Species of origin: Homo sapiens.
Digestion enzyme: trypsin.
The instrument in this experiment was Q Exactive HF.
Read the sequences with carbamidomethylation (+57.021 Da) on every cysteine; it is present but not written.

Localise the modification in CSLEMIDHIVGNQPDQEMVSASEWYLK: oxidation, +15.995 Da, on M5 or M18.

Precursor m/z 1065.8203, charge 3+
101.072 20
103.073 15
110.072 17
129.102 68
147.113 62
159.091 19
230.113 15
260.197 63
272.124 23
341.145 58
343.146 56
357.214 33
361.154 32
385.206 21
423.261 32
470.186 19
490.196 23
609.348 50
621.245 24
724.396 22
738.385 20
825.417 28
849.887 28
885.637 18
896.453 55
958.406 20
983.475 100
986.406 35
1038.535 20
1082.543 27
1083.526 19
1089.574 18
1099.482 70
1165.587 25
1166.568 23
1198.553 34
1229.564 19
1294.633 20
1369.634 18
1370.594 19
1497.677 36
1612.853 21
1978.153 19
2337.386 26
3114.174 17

The modification is on M18: CSLEMIDHIVGNQPDQEM[Oxidation]VSASEWYLK. The assignment to M18 agrees with b(8) at 986.406, b(9) at 1099.482 and b(13) at 1497.677, while the assignment to M5 does not.

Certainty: 99%
Ion assignments:
ion	m/z
y(8)	983.48
b(9)	1099.48
y(1)-18	129.10
y(2)	260.20
y(1)	147.11
int QPD	341.15
b(3)-18	343.15
y(7)	896.45
y(4)	609.35
b(13)	1497.68
b(8)	986.41
b(10)	1198.55
y(3)	423.26
b(3)	361.15
y(6)	825.42
y(14)^2	849.89
y(9)	1082.54
y(10)-64	1165.59
b(5)	621.25
b(4)	490.20
a(8)	958.41
Q immonium	101.07
y(11)-64	1294.63
y(5)	738.39
y(10)	1229.56
int PDQE	470.19
W immonium	159.09
b(12)	1369.63
H immonium	110.07